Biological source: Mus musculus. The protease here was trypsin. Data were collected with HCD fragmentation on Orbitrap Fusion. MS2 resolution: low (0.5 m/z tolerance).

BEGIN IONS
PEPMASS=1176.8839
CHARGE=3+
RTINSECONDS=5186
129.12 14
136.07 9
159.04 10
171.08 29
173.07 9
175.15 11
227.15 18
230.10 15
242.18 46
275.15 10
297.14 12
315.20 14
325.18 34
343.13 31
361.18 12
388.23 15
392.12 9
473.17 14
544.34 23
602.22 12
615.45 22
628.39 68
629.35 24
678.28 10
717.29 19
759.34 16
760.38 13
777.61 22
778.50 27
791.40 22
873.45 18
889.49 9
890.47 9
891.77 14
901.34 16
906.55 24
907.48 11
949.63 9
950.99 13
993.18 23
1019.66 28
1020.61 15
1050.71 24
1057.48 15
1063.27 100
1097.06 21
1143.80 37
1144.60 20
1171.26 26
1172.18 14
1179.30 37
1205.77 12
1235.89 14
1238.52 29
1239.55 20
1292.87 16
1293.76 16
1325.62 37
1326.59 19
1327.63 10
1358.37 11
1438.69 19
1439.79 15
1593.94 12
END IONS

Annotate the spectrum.
ion	m/z
y2	275.15
y3	388.23
y5	544.34
y6	615.45
y7	778.50
y8	906.55
y9	1019.66
y11	1205.77
y15++	777.61
y18++	949.63
y19++	993.18
y20++	1050.71
y21++	1143.80
y22++	1179.30
y23++	1235.89
y29++	1593.94
y29+++	1063.27
b2	171.08
b3	242.18
b4	343.13
y1-H2O	129.12
y8-NH3	889.49
b4-H2O	325.18
a4	315.20
imm. Y	136.07
imm. W	159.04
y8 13C	907.48
y9 13C	1020.61

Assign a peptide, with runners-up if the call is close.
LGATPEMDEDLAWDSDNDSSSSSVLQYAGVLKK
Estimated confidence: firm